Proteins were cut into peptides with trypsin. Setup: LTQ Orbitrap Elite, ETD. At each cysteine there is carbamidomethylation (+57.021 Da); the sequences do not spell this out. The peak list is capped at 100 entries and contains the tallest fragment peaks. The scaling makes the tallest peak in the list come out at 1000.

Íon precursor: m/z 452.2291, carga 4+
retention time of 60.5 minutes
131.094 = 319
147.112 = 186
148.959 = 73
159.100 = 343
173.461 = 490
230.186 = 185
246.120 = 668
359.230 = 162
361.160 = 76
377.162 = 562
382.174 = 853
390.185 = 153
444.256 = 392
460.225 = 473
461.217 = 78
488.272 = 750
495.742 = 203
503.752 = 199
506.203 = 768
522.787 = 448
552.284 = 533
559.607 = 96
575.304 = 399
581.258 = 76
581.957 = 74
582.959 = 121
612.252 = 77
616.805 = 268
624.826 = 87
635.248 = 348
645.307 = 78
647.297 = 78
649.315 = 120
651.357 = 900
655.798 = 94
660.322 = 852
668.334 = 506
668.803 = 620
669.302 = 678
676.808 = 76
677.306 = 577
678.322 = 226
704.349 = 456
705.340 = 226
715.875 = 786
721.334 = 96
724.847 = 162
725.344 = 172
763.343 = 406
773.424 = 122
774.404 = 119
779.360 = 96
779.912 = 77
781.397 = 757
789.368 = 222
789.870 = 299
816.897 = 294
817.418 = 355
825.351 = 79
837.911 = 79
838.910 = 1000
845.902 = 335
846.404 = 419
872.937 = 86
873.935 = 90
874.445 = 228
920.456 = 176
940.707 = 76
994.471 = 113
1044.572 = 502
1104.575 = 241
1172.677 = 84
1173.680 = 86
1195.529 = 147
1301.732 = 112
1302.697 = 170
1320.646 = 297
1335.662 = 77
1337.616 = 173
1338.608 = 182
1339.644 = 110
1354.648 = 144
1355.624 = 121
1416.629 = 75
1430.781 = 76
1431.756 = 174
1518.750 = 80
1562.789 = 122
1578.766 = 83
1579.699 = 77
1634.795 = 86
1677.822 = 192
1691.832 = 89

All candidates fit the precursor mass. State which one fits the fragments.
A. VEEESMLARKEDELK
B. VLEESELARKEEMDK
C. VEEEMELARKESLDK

B. Match counts for c and z ions: 6 for A, 29 for B and 7 for C.

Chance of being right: 99%
What each peak is: {"z1": 131.094, "y1": 147.112, "c2": 230.186, "z2": 246.120, "c3": 359.230, "z3": 377.162, "z6^2": 382.174, "z7^2": 460.225, "c4": 488.272, "z8^2": 495.742, "z4": 506.203, "c9^2": 522.787, "z9^2": 552.284, "c14^3": 559.607, "c5": 575.304, "z10^2": 616.805, "z5": 635.248, "c11^2": 651.357, "z11^2": 660.322, "c6": 704.349, "c12^2": 715.875, "z12^2": 724.847, "z12^2 M+1": 725.344, "z6": 763.343, "y6": 779.360, "c13^2": 781.397, "z13^2": 789.368, "z13^2 M+1": 789.870, "c7": 817.418, "c14^2": 838.910, "z14^2": 845.902, "z14^2 M+1": 846.404, "z7+H": 920.456, "c9": 1044.572, "z9+H": 1104.575, "c10": 1172.677, "c10 M+1": 1173.680, "z11+H": 1320.646, "y11": 1335.662}